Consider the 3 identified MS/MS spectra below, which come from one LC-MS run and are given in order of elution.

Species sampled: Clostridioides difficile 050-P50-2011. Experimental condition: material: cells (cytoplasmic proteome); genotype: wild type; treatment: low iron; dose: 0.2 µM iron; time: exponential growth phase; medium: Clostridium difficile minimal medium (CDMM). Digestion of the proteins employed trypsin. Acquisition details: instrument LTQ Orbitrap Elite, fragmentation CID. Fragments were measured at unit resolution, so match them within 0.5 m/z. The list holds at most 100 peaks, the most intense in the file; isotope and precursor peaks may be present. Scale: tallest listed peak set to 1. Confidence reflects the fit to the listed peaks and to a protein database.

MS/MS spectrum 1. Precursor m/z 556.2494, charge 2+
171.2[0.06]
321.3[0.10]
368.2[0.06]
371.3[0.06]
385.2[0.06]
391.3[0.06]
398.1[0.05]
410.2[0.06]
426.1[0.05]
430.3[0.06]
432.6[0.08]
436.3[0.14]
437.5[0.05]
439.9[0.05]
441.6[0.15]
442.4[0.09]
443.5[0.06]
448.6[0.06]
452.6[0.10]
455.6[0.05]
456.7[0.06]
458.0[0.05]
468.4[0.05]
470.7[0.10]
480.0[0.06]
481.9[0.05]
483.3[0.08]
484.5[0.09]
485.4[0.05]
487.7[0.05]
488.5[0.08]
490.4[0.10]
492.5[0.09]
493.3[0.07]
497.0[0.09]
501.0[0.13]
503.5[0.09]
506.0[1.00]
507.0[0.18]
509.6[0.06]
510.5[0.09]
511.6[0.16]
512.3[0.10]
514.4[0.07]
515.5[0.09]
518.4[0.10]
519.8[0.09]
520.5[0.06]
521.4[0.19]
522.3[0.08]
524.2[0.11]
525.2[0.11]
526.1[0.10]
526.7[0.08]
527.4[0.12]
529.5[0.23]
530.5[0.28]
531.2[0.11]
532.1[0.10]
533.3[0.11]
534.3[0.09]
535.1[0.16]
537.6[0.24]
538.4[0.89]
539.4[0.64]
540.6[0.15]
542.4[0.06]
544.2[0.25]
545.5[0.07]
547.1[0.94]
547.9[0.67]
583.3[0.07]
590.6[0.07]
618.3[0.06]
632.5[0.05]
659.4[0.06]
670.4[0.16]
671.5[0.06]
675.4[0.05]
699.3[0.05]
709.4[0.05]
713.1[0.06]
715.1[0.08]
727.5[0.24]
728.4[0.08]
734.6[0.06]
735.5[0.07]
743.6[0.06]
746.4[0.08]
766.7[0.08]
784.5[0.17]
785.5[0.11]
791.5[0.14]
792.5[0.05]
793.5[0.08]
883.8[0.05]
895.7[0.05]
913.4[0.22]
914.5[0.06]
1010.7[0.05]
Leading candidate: TPENSFDSSK - firm, 99%
Stretches of unproven order: S8-K10
Identified fragments: 321.3: y3 | 436.3: y4 | 583.3: y5 | 670.4: y6 | 784.5: y7 | 913.4: y8 | 506.0: y9²⁺ | 791.5: b7 | 512.3: b5-NH3 | 659.4: b6-NH3 | 171.2: a2 | 547.1: parent-H2O²⁺ | 671.5: y6 iso1 | 785.5: y7 iso1 | 792.5: b7 iso1 | 914.5: y8 iso1

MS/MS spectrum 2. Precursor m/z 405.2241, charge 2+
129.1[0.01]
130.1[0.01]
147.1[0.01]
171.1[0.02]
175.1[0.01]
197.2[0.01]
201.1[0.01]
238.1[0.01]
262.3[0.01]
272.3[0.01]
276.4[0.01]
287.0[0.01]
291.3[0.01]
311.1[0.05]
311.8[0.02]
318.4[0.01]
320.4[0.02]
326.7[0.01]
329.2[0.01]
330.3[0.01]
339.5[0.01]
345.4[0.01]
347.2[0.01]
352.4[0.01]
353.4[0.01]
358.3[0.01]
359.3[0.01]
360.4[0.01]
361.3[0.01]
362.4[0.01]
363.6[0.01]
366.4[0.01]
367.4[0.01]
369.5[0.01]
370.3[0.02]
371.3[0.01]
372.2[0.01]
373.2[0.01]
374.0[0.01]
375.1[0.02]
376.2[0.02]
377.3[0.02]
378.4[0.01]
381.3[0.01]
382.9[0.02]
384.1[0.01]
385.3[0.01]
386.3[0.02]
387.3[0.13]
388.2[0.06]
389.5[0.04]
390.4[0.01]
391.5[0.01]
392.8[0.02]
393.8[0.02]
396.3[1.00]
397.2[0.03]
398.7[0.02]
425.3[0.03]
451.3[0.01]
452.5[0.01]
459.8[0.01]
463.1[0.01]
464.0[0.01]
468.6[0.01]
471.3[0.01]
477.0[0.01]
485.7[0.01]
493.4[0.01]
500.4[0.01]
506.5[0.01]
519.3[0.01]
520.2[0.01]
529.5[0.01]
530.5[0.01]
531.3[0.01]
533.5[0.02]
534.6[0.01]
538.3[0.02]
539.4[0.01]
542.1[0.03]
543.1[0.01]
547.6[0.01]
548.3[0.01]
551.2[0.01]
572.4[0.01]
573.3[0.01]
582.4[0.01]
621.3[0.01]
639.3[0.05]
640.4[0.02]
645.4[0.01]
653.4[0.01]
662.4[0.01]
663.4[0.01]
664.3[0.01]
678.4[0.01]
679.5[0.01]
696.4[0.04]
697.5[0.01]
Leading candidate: LGTIYDK - good, 90%
Stretches of unproven order: Y5-K7
Identified fragments: 425.3: y3 | 538.3: y4 | 639.3: y5 | 696.4: y6 | 171.1: b2 | 311.1: y5-H2O²⁺ | 396.3: parent-H2O²⁺ | 539.4: y4 iso1 | 640.4: y5 iso1 | 697.5: y6 iso1

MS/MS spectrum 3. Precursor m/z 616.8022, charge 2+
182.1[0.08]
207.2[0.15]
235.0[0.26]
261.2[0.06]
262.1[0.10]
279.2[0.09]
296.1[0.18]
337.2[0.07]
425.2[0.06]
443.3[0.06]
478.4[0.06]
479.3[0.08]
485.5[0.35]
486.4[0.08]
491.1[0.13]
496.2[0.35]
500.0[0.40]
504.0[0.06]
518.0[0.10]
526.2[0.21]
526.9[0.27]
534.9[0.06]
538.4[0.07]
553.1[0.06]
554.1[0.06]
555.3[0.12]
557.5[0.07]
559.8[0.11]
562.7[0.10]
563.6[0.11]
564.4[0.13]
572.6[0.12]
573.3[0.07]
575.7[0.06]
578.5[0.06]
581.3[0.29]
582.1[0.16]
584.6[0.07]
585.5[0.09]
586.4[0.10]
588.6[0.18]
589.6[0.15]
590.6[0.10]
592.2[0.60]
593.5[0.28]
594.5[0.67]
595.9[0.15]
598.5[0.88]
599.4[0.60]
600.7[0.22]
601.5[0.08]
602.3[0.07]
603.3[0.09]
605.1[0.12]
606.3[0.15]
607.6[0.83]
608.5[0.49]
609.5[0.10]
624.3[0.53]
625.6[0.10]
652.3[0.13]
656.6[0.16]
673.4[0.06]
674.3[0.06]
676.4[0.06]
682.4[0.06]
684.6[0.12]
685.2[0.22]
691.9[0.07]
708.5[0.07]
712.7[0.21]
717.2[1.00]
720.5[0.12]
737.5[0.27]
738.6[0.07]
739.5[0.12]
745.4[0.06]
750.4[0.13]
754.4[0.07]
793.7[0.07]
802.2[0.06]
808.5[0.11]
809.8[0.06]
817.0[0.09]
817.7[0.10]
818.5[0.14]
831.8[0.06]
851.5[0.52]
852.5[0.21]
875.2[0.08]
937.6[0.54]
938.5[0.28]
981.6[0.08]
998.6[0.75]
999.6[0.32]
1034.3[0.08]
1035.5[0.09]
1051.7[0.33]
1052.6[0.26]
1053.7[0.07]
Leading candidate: AYFNIKAENY - firm, 99%
Stretches of unproven order: A1-Y2, N4-I5, K6-A7
Identified fragments: 182.1: y1 | 296.1: y2 | 425.2: y3 | 624.3: y5 | 851.5: y7 | 998.6: y8 | 500.0: y8²⁺ | 235.0: b2 | 808.5: b7 | 937.6: b8 | 1051.7: b9 | 279.2: y2-NH3 | 981.6: y8-NH3 | 207.2: a2 | 496.2: y4 or b4 | 581.3: y9²⁺ or a5 | 720.5: b6-NH3 or y6-NH3 | 737.5: y6 or b6 | 607.6: parent-H2O²⁺ | 852.5: y7 iso1 | 938.5: b8 iso1 | 999.6: y8 iso1 | 1052.6: b9 iso1